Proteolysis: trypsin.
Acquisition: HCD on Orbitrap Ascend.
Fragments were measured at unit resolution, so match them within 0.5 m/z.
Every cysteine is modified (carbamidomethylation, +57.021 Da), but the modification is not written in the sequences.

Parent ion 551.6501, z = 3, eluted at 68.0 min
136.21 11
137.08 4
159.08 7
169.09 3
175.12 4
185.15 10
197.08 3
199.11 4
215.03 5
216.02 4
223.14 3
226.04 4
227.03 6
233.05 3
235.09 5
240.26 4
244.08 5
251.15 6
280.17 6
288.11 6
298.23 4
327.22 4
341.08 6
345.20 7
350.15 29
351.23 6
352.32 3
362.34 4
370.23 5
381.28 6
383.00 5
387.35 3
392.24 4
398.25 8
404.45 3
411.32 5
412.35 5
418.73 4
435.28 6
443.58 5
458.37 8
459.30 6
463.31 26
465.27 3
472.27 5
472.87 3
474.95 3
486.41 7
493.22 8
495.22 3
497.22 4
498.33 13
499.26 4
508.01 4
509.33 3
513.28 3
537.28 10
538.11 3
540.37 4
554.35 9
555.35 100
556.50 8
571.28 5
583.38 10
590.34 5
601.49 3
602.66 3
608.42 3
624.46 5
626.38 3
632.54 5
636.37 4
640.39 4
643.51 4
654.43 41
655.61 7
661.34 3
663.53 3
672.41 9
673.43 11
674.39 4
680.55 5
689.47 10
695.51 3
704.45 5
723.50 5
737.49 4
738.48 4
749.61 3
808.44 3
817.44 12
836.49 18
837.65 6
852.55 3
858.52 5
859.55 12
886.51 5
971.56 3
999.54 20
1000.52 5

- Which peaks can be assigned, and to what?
  y1 (185.15), y2 (298.23), y3 (411.32), y4 (498.33), y5 (555.35), y6 (654.43), y7 (817.44), b3 (350.15), b4 (463.31), b6 (689.47), b7 (836.49), b8 (999.54), y5-H2O (537.28), y6-H2O (636.37), b6-NH3 (672.41), Imm-Y (136.21), b3 isotope (351.23), y4 isotope (499.26), y5-H2O isotope (538.11), y5 isotope (556.50), y6 isotope (655.61), b7 isotope (837.65), b8 isotope (1000.52)

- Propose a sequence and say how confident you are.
  VLHIPEFYVGSILR(+10.01)
Certainty: very high, 99%
Runners-up: none

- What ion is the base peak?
  The annotation at m/z 555.35 is y5, which stands for the last 5 residues (GSILR), charge 1+.